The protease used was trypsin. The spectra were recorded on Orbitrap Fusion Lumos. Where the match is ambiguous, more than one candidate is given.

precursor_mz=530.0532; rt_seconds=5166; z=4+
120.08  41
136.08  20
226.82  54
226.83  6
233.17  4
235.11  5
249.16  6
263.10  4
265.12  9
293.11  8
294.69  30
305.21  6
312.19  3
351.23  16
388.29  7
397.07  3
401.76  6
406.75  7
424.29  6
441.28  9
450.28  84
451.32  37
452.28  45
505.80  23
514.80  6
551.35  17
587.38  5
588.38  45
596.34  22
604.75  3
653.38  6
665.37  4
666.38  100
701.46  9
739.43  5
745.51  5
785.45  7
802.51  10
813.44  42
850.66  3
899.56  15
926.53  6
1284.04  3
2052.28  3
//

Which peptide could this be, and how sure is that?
{"(+304.21)-FVDFLYEPTLHK(+304.21)": 0.99}

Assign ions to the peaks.
451.32 -> y1, 588.38 -> y2, 294.69 -> y2^2, 701.46 -> y3, 351.23 -> y3^2, 802.51 -> y4, 401.76 -> y4^2, 899.56 -> y5, 450.28 -> y5^2, 514.80 -> y6^2, 596.34 -> y7^2, 452.28 -> b1, 551.35 -> b2, 666.38 -> b3, 813.44 -> b4, 926.53 -> b5, 441.28 -> y5-18^2, 505.80 -> y6-18^2, 424.29 -> a1, 785.45 -> a4, 235.11 -> DF-28 internal, 263.10 -> DF internal, 265.12 -> YE-28 internal, 293.11 -> YE internal, 312.19 -> PTL internal, 120.08 -> imm(F), 136.08 -> imm(Y), 305.21 -> tag ion

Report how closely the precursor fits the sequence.
The deviation from the calculated m/z of 530.0536 is -0.8 ppm.

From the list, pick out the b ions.
b1, b2, b3, b4 and b5.

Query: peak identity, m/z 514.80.
The peak at m/z 514.80 belongs to y6^2, i.e. the last 6 residues (EPTLHK), charge 2+.